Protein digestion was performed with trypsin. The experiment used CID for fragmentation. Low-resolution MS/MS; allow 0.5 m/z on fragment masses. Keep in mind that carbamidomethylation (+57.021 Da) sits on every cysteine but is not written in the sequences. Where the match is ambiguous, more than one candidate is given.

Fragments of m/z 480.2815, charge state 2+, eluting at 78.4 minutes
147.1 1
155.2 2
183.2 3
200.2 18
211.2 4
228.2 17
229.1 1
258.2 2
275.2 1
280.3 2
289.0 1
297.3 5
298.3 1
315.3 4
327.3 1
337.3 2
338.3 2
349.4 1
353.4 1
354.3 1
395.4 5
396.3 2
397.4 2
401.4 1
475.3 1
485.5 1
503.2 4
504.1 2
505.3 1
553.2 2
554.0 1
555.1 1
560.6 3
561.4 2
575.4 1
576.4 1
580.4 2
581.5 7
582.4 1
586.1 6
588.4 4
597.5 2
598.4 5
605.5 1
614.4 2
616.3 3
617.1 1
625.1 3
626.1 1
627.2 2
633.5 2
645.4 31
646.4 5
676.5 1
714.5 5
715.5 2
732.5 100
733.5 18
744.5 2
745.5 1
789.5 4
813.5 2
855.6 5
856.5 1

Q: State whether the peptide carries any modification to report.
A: None to report.

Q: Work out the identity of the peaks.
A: y5 (588.4); y6 +G (645.4); y7 +S (732.5); b2 +NL (228.2); b3 +S (315.3); b6 +GLL (598.4); y7-H2O (714.5); b2-NH3 (211.2); b3-H2O (297.3); b6-H2O (580.4); a2 (200.2); y6 13C (646.4); y7 13C (733.5)

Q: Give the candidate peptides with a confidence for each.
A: NLSGLLSQK - 0.99